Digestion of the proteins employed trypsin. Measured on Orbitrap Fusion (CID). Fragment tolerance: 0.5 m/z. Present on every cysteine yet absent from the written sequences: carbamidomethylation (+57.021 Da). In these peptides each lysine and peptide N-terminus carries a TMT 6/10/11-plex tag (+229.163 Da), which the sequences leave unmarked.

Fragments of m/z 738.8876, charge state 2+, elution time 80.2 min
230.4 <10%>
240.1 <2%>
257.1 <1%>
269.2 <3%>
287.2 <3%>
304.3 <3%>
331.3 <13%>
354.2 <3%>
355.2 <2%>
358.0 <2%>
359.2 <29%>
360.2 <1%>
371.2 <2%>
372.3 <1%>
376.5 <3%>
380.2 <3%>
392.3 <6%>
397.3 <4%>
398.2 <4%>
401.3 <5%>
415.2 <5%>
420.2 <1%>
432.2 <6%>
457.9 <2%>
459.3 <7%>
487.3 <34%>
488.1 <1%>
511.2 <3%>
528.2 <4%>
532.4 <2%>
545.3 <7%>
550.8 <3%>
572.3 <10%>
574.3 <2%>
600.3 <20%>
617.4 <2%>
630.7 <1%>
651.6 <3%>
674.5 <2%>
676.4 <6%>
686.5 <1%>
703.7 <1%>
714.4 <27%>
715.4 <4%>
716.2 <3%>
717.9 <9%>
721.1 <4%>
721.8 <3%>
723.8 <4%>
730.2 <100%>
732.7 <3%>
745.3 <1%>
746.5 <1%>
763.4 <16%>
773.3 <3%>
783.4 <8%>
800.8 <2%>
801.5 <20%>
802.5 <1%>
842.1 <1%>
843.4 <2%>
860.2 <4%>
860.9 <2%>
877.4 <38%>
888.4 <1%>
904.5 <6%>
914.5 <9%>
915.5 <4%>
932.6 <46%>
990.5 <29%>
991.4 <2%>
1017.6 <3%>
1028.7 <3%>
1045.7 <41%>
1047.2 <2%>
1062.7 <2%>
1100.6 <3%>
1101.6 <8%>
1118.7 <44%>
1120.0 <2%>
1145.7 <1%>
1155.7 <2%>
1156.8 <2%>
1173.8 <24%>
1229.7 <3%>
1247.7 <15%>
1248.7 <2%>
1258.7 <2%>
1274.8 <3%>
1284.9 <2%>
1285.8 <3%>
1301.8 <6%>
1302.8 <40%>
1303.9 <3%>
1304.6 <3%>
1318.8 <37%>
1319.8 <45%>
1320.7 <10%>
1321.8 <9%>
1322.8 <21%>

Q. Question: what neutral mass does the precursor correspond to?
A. M = (m/z − 1.00728) × 2 = 1475.761 Da.

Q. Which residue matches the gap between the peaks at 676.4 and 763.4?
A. The two peaks differ by 87.0; this matches serine (S), residue mass 87.0.

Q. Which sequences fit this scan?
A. EQINSMLQER
Match probability: 99%
Other candidates: n/a

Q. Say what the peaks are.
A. prec-H2O(2+) (730.2), b6 (932.6), y9 (1118.7), b7 (1045.7), b9 (1302.8), y7 (877.4), b2 (487.3), y8 (990.5), b1 (359.2), b4 (714.4), b8 (1173.8), b5 (801.5), b3 (600.3), y6 (763.4), a1 (331.3), a3 (572.3), b6-H2O (914.5), y9-NH3 (1101.6), b5-H2O (783.4), a2 (459.3), y4 (545.3), a6 (904.5), y5 (676.4), y3 (432.2), y3-NH3 (415.2), b4 iso1 (715.4), y4-NH3 (528.2), b9 iso1 (1303.9), y9-H2O (1100.6), b7-NH3 (1028.7), y2-NH3 (287.2), a7 (1017.6), y2 (304.3), b9-NH3 (1285.8), y8 iso1 (991.4), b5 iso1 (802.5), b2 iso1 (488.1), b1 iso1 (360.2)

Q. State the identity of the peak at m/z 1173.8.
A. The signal at m/z 1173.8 is annotated b8: the first 8 residues (EQINSMLQ), charge 1+.